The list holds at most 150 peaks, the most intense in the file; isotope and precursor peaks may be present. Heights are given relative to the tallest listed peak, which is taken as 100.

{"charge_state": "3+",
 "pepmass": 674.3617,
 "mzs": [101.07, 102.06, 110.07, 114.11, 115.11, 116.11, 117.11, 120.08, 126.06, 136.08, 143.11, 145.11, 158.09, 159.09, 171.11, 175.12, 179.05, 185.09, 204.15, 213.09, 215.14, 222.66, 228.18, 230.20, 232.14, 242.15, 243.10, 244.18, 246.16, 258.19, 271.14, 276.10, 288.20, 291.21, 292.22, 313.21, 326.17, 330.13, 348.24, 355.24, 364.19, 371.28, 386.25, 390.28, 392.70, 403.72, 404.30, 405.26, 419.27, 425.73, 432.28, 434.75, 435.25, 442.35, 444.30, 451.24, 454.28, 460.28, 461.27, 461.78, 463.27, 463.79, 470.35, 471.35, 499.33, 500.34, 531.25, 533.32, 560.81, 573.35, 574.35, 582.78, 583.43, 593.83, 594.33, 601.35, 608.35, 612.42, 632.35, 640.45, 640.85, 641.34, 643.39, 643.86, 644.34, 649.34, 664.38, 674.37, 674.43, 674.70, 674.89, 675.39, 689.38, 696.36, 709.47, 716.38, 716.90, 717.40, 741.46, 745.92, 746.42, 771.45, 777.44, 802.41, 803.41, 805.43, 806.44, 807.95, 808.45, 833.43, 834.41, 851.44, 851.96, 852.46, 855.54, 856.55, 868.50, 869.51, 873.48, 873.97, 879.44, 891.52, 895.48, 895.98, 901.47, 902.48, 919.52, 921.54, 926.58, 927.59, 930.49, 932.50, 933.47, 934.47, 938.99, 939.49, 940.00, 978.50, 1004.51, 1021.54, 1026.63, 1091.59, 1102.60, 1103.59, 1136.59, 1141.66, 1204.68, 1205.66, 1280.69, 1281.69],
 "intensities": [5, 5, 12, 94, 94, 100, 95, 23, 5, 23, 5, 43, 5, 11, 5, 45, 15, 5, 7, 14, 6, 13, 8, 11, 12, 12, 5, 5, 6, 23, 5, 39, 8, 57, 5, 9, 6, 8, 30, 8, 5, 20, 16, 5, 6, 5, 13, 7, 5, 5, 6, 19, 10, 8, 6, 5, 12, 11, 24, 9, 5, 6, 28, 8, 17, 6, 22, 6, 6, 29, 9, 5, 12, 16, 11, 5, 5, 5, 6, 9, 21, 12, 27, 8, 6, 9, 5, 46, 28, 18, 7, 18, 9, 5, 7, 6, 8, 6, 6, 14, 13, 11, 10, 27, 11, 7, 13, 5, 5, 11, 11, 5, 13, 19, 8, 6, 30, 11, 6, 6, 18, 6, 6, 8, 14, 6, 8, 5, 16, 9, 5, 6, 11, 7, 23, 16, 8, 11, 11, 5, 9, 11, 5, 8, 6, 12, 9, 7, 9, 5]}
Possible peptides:
#1 (+144.10)-SSPDLTGVVAVYEDLRR, 0.98
Mods: an iTRAQ 4-plex tag on the N-terminus; Molecular formula: C85[13C]3H145N24[15N]O29; Theoretical neutral mass: 2020.0711 Da; Explained intensity: 39%; Bonds covered: 10 of 16; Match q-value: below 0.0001; Stretches of unproven order: P3-D4, T6-G7, A10-V11, Y12-D14, L15-R16
Peak identities:
116.11,tag reporter
117.11,tag reporter
114.11,tag reporter
115.11,tag reporter
175.12,y(1)
145.11,whole tag
802.41,b(7)
136.08,immonium Y
531.25,b(4)
852.46,y(15)++ isotope
901.47,b(8)
745.92,y(13)++
222.66,y(3)++
851.96,y(15)++
746.42,y(13)++ isotope
232.14,b(1)
1004.51,y(8)-NH3
933.47,y(7)-NH3
834.41,y(6)-NH3
803.41,b(7) isotope
833.43,y(6)-H2O
313.21,y(2)-H2O
689.38,y(12)++
1103.59,y(9)-NH3
895.98,y(16)++ isotope
934.47,y(7)-NH3 isotope
204.15,a(1)
444.30,y(3)
895.48,y(16)++
932.50,y(7)-H2O
873.48,a(8)
560.81,y(9)++
644.34,b(5)
902.48,b(8) isotope
326.17,internal PDL
158.09,y(1)-NH3
851.44,y(6)
1102.60,y(9)-H2O
102.06,immonium E
1021.54,y(8)

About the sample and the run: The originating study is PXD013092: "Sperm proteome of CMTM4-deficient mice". The sample was sourced from Mus musculus. Recorded for this sample: material: sperm; itraq mix: Cmtm4 knockout and wild type. Digest: trypsin. What were the spectra measured on? Q Exactive.